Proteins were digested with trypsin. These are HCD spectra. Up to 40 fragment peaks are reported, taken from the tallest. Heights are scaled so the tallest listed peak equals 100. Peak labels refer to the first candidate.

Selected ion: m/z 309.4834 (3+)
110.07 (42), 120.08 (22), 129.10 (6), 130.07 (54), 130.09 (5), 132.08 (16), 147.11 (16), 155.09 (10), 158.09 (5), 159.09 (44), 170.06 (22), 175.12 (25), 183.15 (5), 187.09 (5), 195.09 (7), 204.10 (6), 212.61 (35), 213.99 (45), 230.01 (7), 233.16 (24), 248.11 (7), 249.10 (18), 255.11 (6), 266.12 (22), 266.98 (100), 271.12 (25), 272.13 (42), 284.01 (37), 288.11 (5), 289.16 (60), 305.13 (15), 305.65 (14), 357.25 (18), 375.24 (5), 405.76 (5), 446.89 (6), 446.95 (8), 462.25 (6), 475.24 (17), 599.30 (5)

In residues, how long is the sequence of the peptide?
6 residues.

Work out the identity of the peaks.
175.12 y1; 289.16 y2; 475.24 y3; 266.12 b2; 158.09 y1-NH3; 272.13 y2-NH3; 248.11 b2-H2O; 249.10 b2-NH3; 110.07 imm. H; 159.09 imm. W

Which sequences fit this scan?
HQWWNR - 0.95

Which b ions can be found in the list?
b2.